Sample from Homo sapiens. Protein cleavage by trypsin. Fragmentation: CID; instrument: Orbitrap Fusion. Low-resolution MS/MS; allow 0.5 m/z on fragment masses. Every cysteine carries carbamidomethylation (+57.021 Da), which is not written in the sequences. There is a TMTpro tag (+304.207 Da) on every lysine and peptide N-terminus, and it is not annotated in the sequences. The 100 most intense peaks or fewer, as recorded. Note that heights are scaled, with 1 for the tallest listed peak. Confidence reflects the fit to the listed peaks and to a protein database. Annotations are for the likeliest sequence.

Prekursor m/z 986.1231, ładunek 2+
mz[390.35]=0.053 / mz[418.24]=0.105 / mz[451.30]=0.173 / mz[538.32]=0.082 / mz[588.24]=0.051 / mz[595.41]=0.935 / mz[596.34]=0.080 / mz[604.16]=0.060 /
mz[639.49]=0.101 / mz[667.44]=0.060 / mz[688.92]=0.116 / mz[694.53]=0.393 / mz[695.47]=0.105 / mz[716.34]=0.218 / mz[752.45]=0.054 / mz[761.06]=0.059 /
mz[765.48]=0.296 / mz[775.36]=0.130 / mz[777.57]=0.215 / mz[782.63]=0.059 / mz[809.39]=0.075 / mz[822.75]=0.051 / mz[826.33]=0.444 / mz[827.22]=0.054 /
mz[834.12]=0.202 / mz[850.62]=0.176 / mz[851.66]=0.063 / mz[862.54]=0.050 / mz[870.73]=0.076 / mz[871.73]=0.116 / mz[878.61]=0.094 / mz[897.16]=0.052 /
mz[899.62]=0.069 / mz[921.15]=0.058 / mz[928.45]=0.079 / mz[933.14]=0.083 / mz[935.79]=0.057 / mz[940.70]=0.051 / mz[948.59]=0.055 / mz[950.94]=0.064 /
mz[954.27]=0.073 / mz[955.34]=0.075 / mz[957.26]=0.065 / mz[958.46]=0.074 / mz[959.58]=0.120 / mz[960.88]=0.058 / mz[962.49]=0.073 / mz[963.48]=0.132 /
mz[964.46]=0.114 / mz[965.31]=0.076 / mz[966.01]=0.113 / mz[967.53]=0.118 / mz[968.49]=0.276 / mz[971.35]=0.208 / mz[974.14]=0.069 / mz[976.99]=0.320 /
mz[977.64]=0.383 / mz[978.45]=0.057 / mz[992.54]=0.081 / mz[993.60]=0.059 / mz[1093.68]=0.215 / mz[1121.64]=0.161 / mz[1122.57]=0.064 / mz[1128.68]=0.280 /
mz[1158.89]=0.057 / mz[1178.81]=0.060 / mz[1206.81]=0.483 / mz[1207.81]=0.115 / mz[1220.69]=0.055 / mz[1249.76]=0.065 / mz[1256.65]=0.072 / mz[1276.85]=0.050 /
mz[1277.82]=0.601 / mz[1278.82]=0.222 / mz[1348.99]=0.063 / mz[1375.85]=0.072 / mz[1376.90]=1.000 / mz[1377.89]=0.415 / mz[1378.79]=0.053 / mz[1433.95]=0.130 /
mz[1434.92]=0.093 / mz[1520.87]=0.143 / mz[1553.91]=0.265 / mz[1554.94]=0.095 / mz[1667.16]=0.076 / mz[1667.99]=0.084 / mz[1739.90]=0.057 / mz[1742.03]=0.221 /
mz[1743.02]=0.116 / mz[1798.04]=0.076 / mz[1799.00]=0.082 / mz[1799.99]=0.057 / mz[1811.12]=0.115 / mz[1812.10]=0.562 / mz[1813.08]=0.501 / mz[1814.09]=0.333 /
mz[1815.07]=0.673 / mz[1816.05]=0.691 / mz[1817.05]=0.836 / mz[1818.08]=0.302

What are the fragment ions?
  390.35 a1
  418.24 b1
  451.30 y1
  538.32 y2
  595.41 y3
  596.34 y3 isotope
  639.49 b6++
  688.92 b7++
  694.53 y4
  695.47 y4 isotope
  765.48 y5
  777.57 y9++
  822.75 a2
  850.62 b2
  851.66 b2 isotope
  878.61 y6
  962.49 b3-NH3
  976.99 p-H2O++
  992.54 y7
  993.60 y7 isotope
  1093.68 b4
  1121.64 y8
  1122.57 y8 isotope
  1178.81 a5
  1206.81 b5
  1207.81 b5 isotope
  1249.76 a6
  1277.82 b6
  1278.82 b6 isotope
  1348.99 a7
  1376.90 b7
  1377.89 b7 isotope
  1433.95 b8
  1434.92 b8 isotope
  1520.87 b9
  1553.91 y9
  1554.94 y9 isotope

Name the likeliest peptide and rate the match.
1. IKENLAVGSK (0.99)

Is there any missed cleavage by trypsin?
1 in total, after K2.

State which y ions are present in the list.
y1, y2, y3, y4, y5, y6, y7, y8 and y9.